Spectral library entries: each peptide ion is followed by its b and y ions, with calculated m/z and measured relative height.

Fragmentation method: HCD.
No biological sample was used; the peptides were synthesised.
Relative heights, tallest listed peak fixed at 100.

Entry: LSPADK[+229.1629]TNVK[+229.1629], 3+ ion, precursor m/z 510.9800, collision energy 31
[
<p m="709.424" h="13"/> y9^2
<p m="690.435" h="23"/> y4
<p m="665.908" h="100"/> y8^2
<p m="617.382" h="43"/> y7^2
<p m="589.387" h="23"/> y3
<p m="581.863" h="47"/> y6^2
<p m="524.350" h="30"/> y5^2
<p m="475.344" h="53"/> y2
<p m="376.276" h="93"/> y1
<p m="201.123" h="23"/> b2
]

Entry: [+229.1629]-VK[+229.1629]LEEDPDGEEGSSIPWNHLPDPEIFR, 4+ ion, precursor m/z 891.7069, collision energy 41
[
<p m="1520.765" h="3"/> y12
<p m="1384.772" h="2"/> b8
<p m="1237.632" h="2"/> y10
<p m="1172.693" h="14"/> b6
<p m="1123.589" h="4"/> y9
<p m="1057.666" h="3"/> b5
<p m="1022.528" h="1"/> b15^2
<p m="986.531" h="5"/> y8
<p m="965.986" h="5"/> b14^2
<p m="928.623" h="3"/> b4
<p m="922.470" h="6"/> b13^2
<p m="904.460" h="2"/> y15^2
<p m="878.954" h="9"/> b12^2
<p m="873.446" h="19"/> y7
<p m="850.443" h="11"/> b11^2
<p m="799.581" h="2"/> b3
<p m="785.922" h="19"/> b10^2
<p m="721.401" h="12"/> b9^2
<p m="692.890" h="27"/> b8^2
<p m="686.497" h="3"/> b2
<p m="661.367" h="100"/> y5
<p m="635.376" h="3"/> b7^2
<p m="603.309" h="2"/> y15^3
<p m="586.850" h="74"/> b6^2
<p m="529.337" h="7"/> b5^2
<p m="464.815" h="7"/> b4^2
<p m="435.271" h="7"/> y3
<p m="400.294" h="3"/> b3^2
<p m="343.752" h="3"/> b2^2
<p m="329.239" h="4"/> b1
<p m="322.187" h="2"/> y2
<p m="175.119" h="11"/> y1
]

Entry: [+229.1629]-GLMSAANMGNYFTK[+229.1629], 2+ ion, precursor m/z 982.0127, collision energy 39
[
<p m="1432.709" h="4"/> y11
<p m="1339.634" h="8"/> b11
<p m="1274.640" h="6"/> y9
<p m="1203.603" h="8"/> y8
<p m="1176.570" h="20"/> b10
<p m="1089.560" h="11"/> y7
<p m="1062.527" h="6"/> b9
<p m="1005.506" h="14"/> b8
<p m="958.520" h="25"/> y6
<p m="901.498" h="9"/> y5
<p m="874.465" h="54"/> b7
<p m="787.455" h="23"/> y4
<p m="760.422" h="34"/> b6
<p m="689.385" h="48"/> b5
<p m="624.392" h="34"/> y3
<p m="618.348" h="57"/> b4
<p m="531.316" h="59"/> b3
<p m="477.323" h="48"/> y2
<p m="400.276" h="75"/> b2
<p m="376.276" h="100"/> y1
<p m="287.192" h="61"/> b1
]

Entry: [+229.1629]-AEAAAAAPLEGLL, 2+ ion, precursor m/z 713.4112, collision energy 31
[
<p m="1181.636" h="6"/> b11
<p m="1124.615" h="2"/> b10
<p m="996.572" h="2"/> y11
<p m="995.572" h="4"/> b9
<p m="785.435" h="100"/> b7
<p m="714.398" h="29"/> b6
<p m="712.424" h="1"/> y7
<p m="643.361" h="10"/> b5
<p m="641.387" h="10"/> y6
<p m="572.324" h="5"/> b4
<p m="501.287" h="2"/> b3
<p m="431.250" h="2"/> y4
<p m="430.250" h="1"/> b2
<p m="302.207" h="1"/> y3
<p m="245.186" h="4"/> y2
<p m="132.102" h="2"/> y1
]

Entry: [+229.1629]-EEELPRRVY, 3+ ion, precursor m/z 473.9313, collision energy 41
[
<p m="983.536" h="1"/> b6
<p m="730.382" h="9"/> b4
<p m="690.405" h="4"/> y5
<p m="617.298" h="100"/> b3
<p m="531.291" h="6"/> y8^2
<p m="488.255" h="90"/> b2
<p m="466.769" h="5"/> y7^2
<p m="437.251" h="7"/> y3
<p m="402.248" h="11"/> y6^2
<p m="359.213" h="30"/> b1
<p m="345.706" h="4"/> y5^2
<p m="281.150" h="2"/> y2
<p m="182.081" h="6"/> y1
]

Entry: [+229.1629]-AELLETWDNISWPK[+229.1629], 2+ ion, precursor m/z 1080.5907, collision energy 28
[
<p m="1687.853" h="5"/> b12
<p m="1617.847" h="2"/> y11
<p m="1504.763" h="5"/> y10
<p m="1501.774" h="7"/> b11
<p m="1414.742" h="12"/> b10
<p m="1375.721" h="9"/> y9
<p m="1301.657" h="6"/> b9
<p m="1274.673" h="6"/> y8
<p m="1187.615" h="17"/> b8
<p m="1088.594" h="8"/> y7
<p m="1072.588" h="25"/> b7
<p m="973.567" h="18"/> y6
<p m="886.508" h="11"/> b6
<p m="859.524" h="5"/> y5
<p m="785.461" h="19"/> b5
<p m="746.440" h="20"/> y4
<p m="659.408" h="14"/> y3
<p m="656.418" h="15"/> b4
<p m="543.334" h="13"/> b3
<p m="473.328" h="100"/> y2
<p m="430.250" h="12"/> b2
<p m="376.276" h="5"/> y1
<p m="301.207" h="4"/> b1
]

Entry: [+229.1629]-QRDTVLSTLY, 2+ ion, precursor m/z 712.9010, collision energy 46
[
<p m="1029.589" h="22"/> b7
<p m="942.557" h="28"/> b6
<p m="829.473" h="100"/> b5
<p m="730.405" h="72"/> b4
<p m="629.357" h="56"/> b3
<p m="565.822" h="6"/> b8^2
<p m="515.298" h="61"/> b7^2
<p m="514.330" h="39"/> b2
<p m="471.782" h="86"/> b6^2
<p m="415.240" h="92"/> b5^2
<p m="358.229" h="78"/> b1
<p m="295.165" h="28"/> y2
<p m="182.081" h="81"/> y1
]

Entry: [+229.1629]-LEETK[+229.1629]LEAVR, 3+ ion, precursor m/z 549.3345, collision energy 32
[
<p m="736.442" h="74"/> b9^2
<p m="702.387" h="3"/> b4
<p m="686.908" h="100"/> b8^2
<p m="652.375" h="52"/> y9^2
<p m="651.389" h="96"/> b7^2
<p m="601.339" h="17"/> b3
<p m="587.853" h="22"/> y8^2
<p m="586.868" h="28"/> b6^2
<p m="530.326" h="41"/> b5^2
<p m="523.332" h="28"/> y7^2
<p m="474.267" h="4"/> y4
<p m="472.808" h="3"/> y6^2
<p m="472.297" h="15"/> b2
<p m="345.224" h="38"/> y3
<p m="343.254" h="13"/> b1
<p m="274.187" h="3"/> y2
<p m="175.119" h="83"/> y1
]

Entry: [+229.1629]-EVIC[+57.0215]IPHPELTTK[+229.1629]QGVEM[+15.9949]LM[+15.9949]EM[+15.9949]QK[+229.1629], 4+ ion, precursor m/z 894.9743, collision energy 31
[
<p m="1250.149" h="43"/> y17^2
<p m="1078.592" h="29"/> b7
<p m="884.150" h="14"/> b19^3
<p m="844.480" h="100"/> b5
<p m="797.443" h="14"/> b17^3
<p m="780.412" h="14"/> y4
<p m="731.396" h="43"/> b4
<p m="571.365" h="14"/> b3
<p m="539.799" h="57"/> b7^2
<p m="376.276" h="29"/> y1
]

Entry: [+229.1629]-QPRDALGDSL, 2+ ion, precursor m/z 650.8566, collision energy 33
[
<p m="1082.579" h="2"/> b8
<p m="943.484" h="8"/> y9
<p m="726.410" h="3"/> b4
<p m="585.309" h="12"/> b9^2
<p m="575.304" h="2"/> y6
<p m="541.793" h="100"/> b8^2
<p m="484.280" h="3"/> b7^2
<p m="455.769" h="3"/> b6^2
<p m="399.227" h="2"/> b5^2
<p m="358.229" h="14"/> b1
<p m="219.134" h="6"/> y2
<p m="132.102" h="2"/> y1
]

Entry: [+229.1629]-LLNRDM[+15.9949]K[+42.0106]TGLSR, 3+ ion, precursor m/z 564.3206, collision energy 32
[
<p m="988.545" h="15"/> b6
<p m="850.445" h="10"/> y7
<p m="758.921" h="45"/> b11^2
<p m="715.405" h="58"/> b10^2
<p m="703.410" h="23"/> y6
<p m="674.854" h="22"/> y11^2
<p m="658.863" h="45"/> b9^2
<p m="630.353" h="10"/> b8^2
<p m="579.829" h="17"/> b7^2
<p m="570.381" h="19"/> b3
<p m="533.304" h="92"/> y5
<p m="494.776" h="9"/> b6^2
<p m="456.338" h="18"/> b2
<p m="432.257" h="86"/> y4
<p m="421.258" h="87"/> b5^2
<p m="363.745" h="28"/> b4^2
<p m="352.208" h="7"/> y6^2
<p m="343.254" h="18"/> b1
<p m="262.151" h="19"/> y2
<p m="175.119" h="100"/> y1
]

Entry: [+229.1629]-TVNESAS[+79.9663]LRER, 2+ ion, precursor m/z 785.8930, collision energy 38
[
<p m="831.441" h="39"/> b6
<p m="760.404" h="50"/> b5
<p m="673.372" h="61"/> b4
<p m="573.347" h="14"/> y4
<p m="544.329" h="27"/> b3
<p m="430.286" h="44"/> b2
<p m="331.218" h="65"/> b1
<p m="304.162" h="35"/> y2
<p m="175.119" h="100"/> y1
]

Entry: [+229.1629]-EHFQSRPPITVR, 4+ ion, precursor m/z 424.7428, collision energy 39
[
<p m="682.425" h="37"/> y6
<p m="669.375" h="2"/> y11^2
<p m="661.364" h="2"/> b9^2
<p m="643.340" h="7"/> b3
<p m="600.846" h="28"/> y10^2
<p m="585.372" h="17"/> y5
<p m="556.296" h="2"/> b7^2
<p m="527.312" h="48"/> y9^2
<p m="507.770" h="9"/> b6^2
<p m="496.272" h="71"/> b2
<p m="488.319" h="9"/> y4
<p m="463.283" h="28"/> y8^2
<p m="446.586" h="2"/> y11^3
<p m="429.719" h="4"/> b5^2
<p m="419.767" h="3"/> y7^2
<p m="386.203" h="10"/> b4^2
<p m="375.235" h="29"/> y3
<p m="371.200" h="10"/> b7^3
<p m="359.213" h="100"/> b1
<p m="341.716" h="16"/> y6^2
<p m="338.849" h="15"/> b6^3
<p m="322.174" h="3"/> b3^2
<p m="293.190" h="6"/> y5^2
<p m="274.187" h="7"/> y2
<p m="248.639" h="21"/> b2^2
<p m="175.119" h="51"/> y1
]

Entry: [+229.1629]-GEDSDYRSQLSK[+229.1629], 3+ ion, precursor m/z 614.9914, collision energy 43
[
<p m="1052.485" h="1"/> b7
<p m="896.383" h="9"/> b6
<p m="791.482" h="16"/> y5
<p m="733.320" h="100"/> b5
<p m="704.450" h="6"/> y4
<p m="618.293" h="19"/> b4
<p m="576.392" h="25"/> y3
<p m="555.827" h="22"/> y7^2
<p m="531.261" h="85"/> b3
<p m="474.295" h="2"/> y6^2
<p m="463.308" h="54"/> y2
<p m="416.234" h="29"/> b2
<p m="376.276" h="30"/> y1
<p m="287.192" h="20"/> b1
]